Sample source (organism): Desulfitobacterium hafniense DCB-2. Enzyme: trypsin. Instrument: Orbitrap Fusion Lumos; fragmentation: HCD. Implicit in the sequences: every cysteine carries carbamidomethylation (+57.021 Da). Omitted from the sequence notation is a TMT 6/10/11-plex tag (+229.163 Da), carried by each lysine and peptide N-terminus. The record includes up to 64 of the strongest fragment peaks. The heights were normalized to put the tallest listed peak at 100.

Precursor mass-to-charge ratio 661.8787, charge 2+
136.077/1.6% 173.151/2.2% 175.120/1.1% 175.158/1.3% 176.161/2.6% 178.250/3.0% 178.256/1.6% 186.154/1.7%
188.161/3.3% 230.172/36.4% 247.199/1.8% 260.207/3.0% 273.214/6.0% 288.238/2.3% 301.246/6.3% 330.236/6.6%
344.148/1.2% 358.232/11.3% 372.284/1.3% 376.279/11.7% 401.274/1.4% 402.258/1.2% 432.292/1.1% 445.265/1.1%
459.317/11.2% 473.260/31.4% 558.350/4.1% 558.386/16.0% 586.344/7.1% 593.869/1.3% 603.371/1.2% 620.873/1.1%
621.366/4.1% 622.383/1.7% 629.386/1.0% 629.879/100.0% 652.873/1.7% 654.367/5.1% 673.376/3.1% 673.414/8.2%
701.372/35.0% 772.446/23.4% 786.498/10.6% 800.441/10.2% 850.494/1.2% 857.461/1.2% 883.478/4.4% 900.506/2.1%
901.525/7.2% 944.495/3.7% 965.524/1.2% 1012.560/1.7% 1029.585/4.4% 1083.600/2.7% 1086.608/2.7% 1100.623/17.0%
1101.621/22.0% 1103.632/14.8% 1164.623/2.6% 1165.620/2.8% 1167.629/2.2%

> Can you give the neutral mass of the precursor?
It is 1321.743 Da, since (m/z − 1.00728) × 2 gives that value.

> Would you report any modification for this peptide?
Yes. To be listed: oxidation on M6.

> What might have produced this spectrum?
QDIDVM(+15.99)K (near certain)

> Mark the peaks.
- 376.28: y1
- 622.38: y3
- 850.49: y5
- 965.52: y6
- 358.23: b1
- 473.26: b2
- 586.34: b3
- 701.37: b4
- 800.44: b5
- 459.32: y2-CH4SO
- 558.39: y3-CH4SO
- 673.41: y4-CH4SO
- 786.50: y5-CH4SO
- 901.53: y6-CH4SO
- 883.48: b6-CH4SO
- 330.24: a1
- 445.27: a2
- 558.35: a3
- 673.38: a4
- 772.45: a5
- 629.88: prec-CH4SO++
- 652.87: prec-H2O++
- 344.15: int. DID
- 230.17: cleaved tag

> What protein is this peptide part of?
Uncharacterized protein (Dhaf_4444, B8FVP7), residues 68 to 74.

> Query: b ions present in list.
b1, b2, b3, b4 and b5.

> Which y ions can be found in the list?
y1, y3, y5 and y6.